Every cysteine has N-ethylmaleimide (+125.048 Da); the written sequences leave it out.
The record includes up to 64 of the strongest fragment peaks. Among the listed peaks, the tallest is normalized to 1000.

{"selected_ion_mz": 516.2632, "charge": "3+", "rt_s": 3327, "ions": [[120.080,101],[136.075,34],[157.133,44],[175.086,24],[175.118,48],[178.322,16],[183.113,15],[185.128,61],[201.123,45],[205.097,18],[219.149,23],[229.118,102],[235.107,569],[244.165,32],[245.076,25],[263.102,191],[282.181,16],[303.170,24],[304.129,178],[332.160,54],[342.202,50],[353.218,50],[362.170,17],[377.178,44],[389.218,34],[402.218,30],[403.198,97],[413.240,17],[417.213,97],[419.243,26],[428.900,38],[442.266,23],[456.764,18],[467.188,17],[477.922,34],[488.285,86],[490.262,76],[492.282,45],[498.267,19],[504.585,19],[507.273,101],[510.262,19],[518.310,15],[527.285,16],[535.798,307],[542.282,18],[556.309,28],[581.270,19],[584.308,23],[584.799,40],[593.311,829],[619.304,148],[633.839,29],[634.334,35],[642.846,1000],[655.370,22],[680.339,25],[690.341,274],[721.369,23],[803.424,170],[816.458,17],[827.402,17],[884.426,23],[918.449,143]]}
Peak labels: y1 +R 175.118, y3 +LM 419.243, y4 +V 518.310, y5 +H 655.370, y7++ +TR 456.764, y8++ +A 492.282, y9++ +S 535.798, y10++ +D 593.311, y11++ +V 642.846, y11+++ 428.900, y12+++ +F 477.922, b2 +DF 263.102, b3 +V 362.170, y3-NH3 402.218, y9-NH3++ 527.285, y10-H2O++ 584.308, y10-NH3++ 584.799, y11-H2O++ 633.839, y11-NH3++ 634.334, a2 235.107, precursor-H2O+++ 510.262, imm(F) 120.080
Possible identities: {"DFVDSATRHVLMR": "99%"}
Modifications: none
Chemical formula: C66H107N21O20S
Calculated mass: 1545.7722 Da
Error: -2.9 ppm
Matched intensity: 60%
Bonds covered: 10 of 12
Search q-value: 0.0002
Precursor neutral mass: 1545.768 Da
Probable co-eluting peptide: IDIAELSDR (2+), giving b2 229.118, b3 342.202, y3 377.178, b4 413.240, y4 490.262, b5 542.282, y5 619.304, y6 690.341, y7 803.424, y8 918.449

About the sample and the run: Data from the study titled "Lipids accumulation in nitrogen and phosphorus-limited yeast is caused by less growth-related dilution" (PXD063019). Organisms in this study: Yarrowia lipolytica and Rhodotorula toruloides. Conditions of this sample: strain: IFO0880; material: cells; method: label-free data-dependent acquisition, Orbitrap Fusion Lumos. Protease for the digest: trypsin. The technique used to fragment the peptides was HCD.